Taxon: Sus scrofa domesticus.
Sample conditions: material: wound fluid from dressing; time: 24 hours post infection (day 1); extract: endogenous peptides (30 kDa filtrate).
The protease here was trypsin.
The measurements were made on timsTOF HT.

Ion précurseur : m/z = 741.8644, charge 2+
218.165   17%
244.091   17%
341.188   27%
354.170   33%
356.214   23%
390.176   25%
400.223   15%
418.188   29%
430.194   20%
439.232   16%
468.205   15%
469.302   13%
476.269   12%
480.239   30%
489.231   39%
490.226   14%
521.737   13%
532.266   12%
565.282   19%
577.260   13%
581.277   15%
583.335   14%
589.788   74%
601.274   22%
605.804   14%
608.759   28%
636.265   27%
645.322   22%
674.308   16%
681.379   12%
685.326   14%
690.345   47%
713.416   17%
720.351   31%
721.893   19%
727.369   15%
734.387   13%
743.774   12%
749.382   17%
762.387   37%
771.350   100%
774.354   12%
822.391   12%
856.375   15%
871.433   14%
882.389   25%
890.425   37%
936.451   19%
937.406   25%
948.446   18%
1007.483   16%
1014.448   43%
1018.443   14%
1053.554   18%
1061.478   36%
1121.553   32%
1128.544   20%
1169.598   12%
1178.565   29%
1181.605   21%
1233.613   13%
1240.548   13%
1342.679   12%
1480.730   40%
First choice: LLELDQPPKADED
How sure: 60%
Matched peaks:
m/z 356.214: b3
m/z 469.302: b4
m/z 674.308: y6
m/z 685.326: y12^2+
m/z 771.350: y7
m/z 882.389: y8-17
m/z 1014.448: y9